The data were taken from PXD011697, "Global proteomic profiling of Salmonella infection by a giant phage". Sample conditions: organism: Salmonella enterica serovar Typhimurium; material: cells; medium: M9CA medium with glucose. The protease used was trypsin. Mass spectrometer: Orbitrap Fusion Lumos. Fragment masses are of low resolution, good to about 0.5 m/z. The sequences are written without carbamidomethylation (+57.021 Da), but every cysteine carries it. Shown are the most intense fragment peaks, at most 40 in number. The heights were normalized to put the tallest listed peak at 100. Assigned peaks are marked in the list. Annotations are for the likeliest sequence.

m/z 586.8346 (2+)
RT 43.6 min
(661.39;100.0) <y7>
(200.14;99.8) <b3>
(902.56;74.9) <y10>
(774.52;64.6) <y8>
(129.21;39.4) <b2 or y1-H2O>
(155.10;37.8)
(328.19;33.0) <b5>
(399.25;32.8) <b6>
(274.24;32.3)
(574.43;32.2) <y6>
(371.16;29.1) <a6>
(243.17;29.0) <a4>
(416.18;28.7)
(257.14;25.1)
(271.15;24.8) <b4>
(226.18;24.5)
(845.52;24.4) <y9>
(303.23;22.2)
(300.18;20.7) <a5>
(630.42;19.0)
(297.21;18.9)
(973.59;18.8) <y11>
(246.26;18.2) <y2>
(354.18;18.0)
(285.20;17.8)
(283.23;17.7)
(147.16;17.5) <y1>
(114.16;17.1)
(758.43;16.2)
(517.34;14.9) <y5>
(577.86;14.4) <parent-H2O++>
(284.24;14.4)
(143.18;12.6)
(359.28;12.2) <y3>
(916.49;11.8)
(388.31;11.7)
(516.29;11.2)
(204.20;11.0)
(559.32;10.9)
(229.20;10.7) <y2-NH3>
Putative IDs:
- AGAAGAISGSAIVK (confidence 99%)
PTMs: none | Monoisotopic mass: 1171.6561 Da | Neutral mass: 1171.655 Da | Order not shown by the fragments: A1-A3, S10-A11